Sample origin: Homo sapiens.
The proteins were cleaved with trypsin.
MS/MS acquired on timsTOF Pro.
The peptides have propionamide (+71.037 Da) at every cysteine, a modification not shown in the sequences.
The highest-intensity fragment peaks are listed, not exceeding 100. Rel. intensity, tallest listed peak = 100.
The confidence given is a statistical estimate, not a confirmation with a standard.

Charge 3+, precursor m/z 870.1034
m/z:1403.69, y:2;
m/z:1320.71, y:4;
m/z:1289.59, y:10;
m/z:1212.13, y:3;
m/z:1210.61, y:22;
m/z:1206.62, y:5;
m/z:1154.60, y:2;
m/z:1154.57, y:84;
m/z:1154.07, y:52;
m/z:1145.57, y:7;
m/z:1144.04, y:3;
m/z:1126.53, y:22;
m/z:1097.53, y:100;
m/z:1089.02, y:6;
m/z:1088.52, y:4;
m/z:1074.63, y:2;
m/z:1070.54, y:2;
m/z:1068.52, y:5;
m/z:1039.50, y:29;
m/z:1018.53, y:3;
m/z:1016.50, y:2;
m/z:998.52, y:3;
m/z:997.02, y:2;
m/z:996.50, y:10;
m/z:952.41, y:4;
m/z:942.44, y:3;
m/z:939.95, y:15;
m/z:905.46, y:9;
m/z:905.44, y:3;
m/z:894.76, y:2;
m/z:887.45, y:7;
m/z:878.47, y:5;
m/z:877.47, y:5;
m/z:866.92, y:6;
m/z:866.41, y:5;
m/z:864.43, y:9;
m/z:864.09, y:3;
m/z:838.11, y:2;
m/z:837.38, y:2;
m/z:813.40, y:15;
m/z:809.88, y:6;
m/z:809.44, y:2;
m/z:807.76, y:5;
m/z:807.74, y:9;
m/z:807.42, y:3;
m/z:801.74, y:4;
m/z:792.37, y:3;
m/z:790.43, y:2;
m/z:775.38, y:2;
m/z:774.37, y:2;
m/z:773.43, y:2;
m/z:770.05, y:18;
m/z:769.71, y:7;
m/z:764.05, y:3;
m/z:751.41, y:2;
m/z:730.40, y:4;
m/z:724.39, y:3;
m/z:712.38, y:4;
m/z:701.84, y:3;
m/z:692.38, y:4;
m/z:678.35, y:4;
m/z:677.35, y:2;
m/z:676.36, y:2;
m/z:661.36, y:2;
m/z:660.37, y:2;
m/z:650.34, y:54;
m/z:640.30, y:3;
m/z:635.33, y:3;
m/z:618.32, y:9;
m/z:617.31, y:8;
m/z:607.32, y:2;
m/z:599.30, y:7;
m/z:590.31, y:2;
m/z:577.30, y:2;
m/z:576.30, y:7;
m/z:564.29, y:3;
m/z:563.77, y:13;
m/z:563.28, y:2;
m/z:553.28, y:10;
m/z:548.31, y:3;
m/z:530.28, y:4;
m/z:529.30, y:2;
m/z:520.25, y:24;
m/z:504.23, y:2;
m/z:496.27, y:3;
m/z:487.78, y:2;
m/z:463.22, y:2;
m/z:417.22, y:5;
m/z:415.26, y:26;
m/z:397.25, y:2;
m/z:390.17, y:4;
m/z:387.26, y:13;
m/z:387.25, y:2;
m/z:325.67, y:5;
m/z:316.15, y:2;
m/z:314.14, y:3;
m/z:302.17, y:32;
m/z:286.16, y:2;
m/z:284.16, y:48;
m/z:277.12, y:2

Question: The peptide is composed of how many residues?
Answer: Peptide length = 23 residues.

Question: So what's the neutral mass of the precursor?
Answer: 2607.288 Da, from (m/z − 1.00728) × 3.

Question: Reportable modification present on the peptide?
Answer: Yes, specifically deamidation on N5.

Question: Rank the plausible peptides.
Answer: STLIN(+0.98)SLFLTDLYSPEYPGPSHR, 98%

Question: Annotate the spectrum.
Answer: 496.27 -> y4+ | 553.28 -> y5+ | 650.34 -> y6+ | 325.67 -> y6++ | 813.40 -> y7+ | 942.44 -> y8+ | 1039.50 -> y9+ | 520.25 -> y9++ | 1126.53 -> y10+ | 563.77 -> y10++ | 1289.59 -> y11+ | 701.84 -> y12++ | 809.88 -> y14++ | 866.41 -> y15++ | 939.95 -> y16++ | 996.50 -> y17++ | 1097.53 -> y19++ | 1154.07 -> y20++ | 769.71 -> y20+++ | 1210.61 -> y21++ | 302.17 -> b3+ | 415.26 -> b4+ | 530.28 -> b5+ | 617.31 -> b6+ | 730.40 -> b7+ | 877.47 -> b8+ | 1206.62 -> b11+ | 1088.52 -> y19-H2O++ | 1089.02 -> y19-NH3++ | 1145.57 -> y20-NH3++ | 284.16 -> b3-H2O+ | 397.25 -> b4-H2O+ | 599.30 -> b6-H2O+ | 712.38 -> b7-H2O+ | 387.26 -> a4+ | 864.09 -> p-H2O+++ | 864.43 -> p-NH3+++ | 316.15 -> int(IN(+0.98)S) | 463.22 -> int(N(+0.98)SLF) | 770.05 -> y20+++ isotope | 866.92 -> y15++ isotope | 878.47 -> b8+ isotope | 1154.57 -> y20++ isotope